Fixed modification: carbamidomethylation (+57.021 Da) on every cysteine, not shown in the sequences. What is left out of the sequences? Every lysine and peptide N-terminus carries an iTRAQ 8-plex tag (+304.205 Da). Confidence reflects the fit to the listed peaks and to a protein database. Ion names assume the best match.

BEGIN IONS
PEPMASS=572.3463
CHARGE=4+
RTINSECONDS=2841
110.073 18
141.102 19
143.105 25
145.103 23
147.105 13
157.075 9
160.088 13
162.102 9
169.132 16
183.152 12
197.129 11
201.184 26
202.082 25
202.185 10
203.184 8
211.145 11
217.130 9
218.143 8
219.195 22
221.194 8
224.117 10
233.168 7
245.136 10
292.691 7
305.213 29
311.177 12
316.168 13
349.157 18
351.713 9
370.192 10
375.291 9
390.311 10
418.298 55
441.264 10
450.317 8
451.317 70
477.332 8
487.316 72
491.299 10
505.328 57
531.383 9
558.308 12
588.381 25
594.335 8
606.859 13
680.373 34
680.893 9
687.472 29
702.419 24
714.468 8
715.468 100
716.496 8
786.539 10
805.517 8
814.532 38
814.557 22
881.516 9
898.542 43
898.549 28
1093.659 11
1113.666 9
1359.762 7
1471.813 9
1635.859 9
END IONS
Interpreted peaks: 451.317 is y1, 588.381 is y2, 702.419 is y3, 351.713 is y3++, 898.542 is y5, 606.859 is y8++, 1359.762 is y9, 418.298 is b1, 505.328 is b2, 715.468 is b4, 814.532 is b5, 881.516 is y5-NH3, 441.264 is y5-NH3++, 487.316 is b2-H2O, 477.332 is a2, 687.472 is a4, 786.539 is a5, 169.132 is int. PV-CO, 197.129 is int. PV, 202.082 is int. SN, 211.145 is int. PL, 110.073 is H immonium, 305.213 is cleaved tag
Peptide: ISPLVLFSNLPVNHK 0.99
Modified residues: only the fixed ones | Chemical formula: C93[13C]14H176N26[15N]2O26 | Theoretical neutral mass: 2285.3721 Da | Mass error: -7.0 ppm | Bonds covered: 10 of 14 | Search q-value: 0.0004 | Source protein: Ashwin (Q922M7) | Protein's organism: Mus musculus

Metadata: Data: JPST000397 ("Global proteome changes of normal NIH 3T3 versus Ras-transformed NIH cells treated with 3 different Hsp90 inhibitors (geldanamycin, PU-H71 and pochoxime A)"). The sample derives from Mus musculus. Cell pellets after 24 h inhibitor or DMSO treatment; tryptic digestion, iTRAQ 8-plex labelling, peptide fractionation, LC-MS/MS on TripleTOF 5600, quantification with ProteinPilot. The sample: material: cultured fibroblast cells; time: 24 h treatment; medium: DMEM with 10% fetal bovine serum; mixed in run: normal NIH-3T3 and Ras-transformed NIH-3T3 cells treated with vehicle (DMSO), geldanamycin, PU-H71 or pochoxime A. Digestion protease: trypsin. The measurements were made on TripleTOF 5600.